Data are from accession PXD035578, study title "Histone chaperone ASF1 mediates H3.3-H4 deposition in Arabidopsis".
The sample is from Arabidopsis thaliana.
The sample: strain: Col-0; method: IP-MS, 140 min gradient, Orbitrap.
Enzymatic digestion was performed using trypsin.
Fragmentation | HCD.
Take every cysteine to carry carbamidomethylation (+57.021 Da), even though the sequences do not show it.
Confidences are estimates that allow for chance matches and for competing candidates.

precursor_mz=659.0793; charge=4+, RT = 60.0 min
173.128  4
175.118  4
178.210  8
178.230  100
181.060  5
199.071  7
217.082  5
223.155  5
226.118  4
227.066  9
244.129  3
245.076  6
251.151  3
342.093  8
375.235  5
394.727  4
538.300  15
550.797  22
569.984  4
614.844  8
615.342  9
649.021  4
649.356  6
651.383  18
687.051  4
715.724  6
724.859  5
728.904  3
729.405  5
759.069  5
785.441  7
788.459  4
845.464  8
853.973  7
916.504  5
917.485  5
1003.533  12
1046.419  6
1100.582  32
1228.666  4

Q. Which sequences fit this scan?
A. EDDESITHHIIDKPSAGHLYLSR 99%

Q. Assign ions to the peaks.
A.
mz,ion
175.12,y1
217.08,a2
223.16,internal HI-CO
227.07,b2-H2O
244.13,internal DK
245.08,b2
251.15,internal HI
342.09,b3-H2O
375.24,y3
394.73,y6²⁺
538.30,y4
550.80,y10²⁺
614.84,y11²⁺
615.34,y16³⁺
649.02,y17³⁺
649.36,y17³⁺ 13C
651.38,y5
715.72,y19³⁺
728.90,y13²⁺
729.41,y13²⁺ 13C
785.44,y14²⁺
845.46,y7
853.97,y15²⁺
916.50,y8
1003.53,y9
1046.42,b9-H2O
1100.58,y10
1228.67,y11